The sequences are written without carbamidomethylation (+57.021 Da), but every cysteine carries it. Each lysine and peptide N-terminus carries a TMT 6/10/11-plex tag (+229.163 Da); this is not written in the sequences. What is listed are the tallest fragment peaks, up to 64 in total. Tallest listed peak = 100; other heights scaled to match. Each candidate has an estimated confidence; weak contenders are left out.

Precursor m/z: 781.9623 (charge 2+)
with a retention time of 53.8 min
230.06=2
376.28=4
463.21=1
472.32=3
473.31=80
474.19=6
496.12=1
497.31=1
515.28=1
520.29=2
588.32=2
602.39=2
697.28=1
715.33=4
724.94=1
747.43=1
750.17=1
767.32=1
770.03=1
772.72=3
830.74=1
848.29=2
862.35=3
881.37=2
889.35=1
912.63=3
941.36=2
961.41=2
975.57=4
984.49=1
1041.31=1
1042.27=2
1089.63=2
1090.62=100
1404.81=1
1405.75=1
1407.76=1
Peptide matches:
- PSTSIFLDPK (0.99)
Mods: only the fixed ones | Elemental formula: C67[13C]8H121N13[15N]2O20 | Cleavages seen: 6 of 9 | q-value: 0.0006 | Order not shown by the fragments: P1-S4
Identified fragments: 376.28 is y1+; 473.31 is y2+; 588.32 is y3+; 848.29 is y5+; 602.39 is b4+; 715.33 is b5+; 862.35 is b6+; 975.57 is b7+; 1090.62 is b8+; 472.32 is y6-H2O++; 474.19 is y2+ 13C

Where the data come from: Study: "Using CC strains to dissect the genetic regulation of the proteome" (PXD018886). organism=Mus musculus. Experimental condition: material: liver; strain: Collaborative Cross inbred strains (mixed); mixed: 10 Collaborative Cross mice of both sexes plus pooled reference channel. Digestion protease: trypsin. For these measurements the instrument was Orbitrap Fusion Lumos and fragmentation was done by CID. Low-resolution MS/MS; allow 0.5 m/z on fragment masses.